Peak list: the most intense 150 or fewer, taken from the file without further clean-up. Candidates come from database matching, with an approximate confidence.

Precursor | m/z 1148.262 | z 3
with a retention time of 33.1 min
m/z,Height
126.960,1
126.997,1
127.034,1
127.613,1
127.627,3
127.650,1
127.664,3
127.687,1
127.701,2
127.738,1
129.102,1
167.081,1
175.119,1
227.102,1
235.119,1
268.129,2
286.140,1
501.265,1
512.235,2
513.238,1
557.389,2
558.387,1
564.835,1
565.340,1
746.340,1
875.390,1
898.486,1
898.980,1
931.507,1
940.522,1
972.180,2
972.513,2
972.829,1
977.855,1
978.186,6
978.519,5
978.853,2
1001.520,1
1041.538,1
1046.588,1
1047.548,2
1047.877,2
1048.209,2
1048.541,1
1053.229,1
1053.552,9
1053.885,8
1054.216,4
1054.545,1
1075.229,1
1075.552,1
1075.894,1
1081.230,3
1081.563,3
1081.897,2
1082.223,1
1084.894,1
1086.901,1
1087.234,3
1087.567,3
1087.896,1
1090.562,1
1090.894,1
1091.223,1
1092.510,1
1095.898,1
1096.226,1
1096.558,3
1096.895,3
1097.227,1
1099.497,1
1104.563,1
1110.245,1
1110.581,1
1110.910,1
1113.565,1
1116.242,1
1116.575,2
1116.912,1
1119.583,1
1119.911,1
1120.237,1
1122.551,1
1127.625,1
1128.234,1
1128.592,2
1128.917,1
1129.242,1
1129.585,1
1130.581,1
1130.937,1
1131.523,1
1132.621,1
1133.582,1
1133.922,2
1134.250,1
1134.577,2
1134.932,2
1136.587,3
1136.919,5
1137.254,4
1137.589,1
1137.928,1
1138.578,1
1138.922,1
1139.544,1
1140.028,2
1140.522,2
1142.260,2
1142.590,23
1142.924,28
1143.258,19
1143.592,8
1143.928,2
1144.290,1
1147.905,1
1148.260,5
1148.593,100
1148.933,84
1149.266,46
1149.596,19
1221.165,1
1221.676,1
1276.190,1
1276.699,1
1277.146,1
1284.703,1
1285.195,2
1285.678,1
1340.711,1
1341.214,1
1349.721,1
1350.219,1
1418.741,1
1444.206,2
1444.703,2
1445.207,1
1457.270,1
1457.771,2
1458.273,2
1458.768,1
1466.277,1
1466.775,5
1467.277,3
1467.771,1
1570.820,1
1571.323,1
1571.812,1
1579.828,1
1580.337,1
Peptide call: PSTPEPHEQWYVLHVLSGQENSVRDRIIR (confidence 0.90)
PTMs: none; Chemical formula: C152H236N46O46; Matched intensity: 21%; Bond coverage: 9 of 28; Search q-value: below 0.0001; Organism: Akkermansia muciniphila; Residues whose order the peaks leave open: P1-S2, P4-E5, P6-H7, Q9-W10, Y11-E20, N21-D25, R26-I28
Assigned peaks:
m/z 167.08: b2-H2O
m/z 175.12: y1
m/z 268.13: b3-H2O
m/z 286.14: b3
m/z 512.24: b5
m/z 513.24: b5 M+1
m/z 557.39: y4
m/z 558.39: y4 M+1
m/z 564.84: y9++
m/z 565.34: y9++ M+1
m/z 746.34: b7
m/z 875.39: b8
m/z 931.51: y16-NH3++
m/z 1086.90: y27+++
m/z 1127.63: y19++
m/z 1142.26: precursor-H2O+++
m/z 1142.59: precursor-NH3+++
m/z 1142.92: precursor-NH3+++ M+1
m/z 1143.26: precursor-NH3+++ M+2
m/z 1143.59: precursor-NH3+++ M+3
m/z 1148.26: precursor+++
m/z 1276.19: y21-NH3++
m/z 1276.70: y21-NH3++ M+1
m/z 1284.70: y21++
m/z 1340.71: y22-NH3++
m/z 1341.21: y22-NH3++ M+1
m/z 1457.27: y24-H2O++
m/z 1457.77: y24-NH3++
m/z 1458.27: y24-NH3++ M+1
m/z 1458.77: y24-NH3++ M+2
m/z 1466.28: y24++
m/z 1570.82: y26-NH3++
m/z 1571.32: y26-NH3++ M+1
m/z 1571.81: y26-NH3++ M+2

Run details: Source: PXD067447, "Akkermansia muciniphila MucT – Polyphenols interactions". The sample was obtained from Akkermansia muciniphila ATCC BAA-835. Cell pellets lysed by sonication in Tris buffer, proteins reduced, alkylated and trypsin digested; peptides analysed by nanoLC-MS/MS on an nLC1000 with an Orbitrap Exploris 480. Digestion: trypsin. Mass spectrometer: Orbitrap Exploris 480. Fragmentation method: HCD.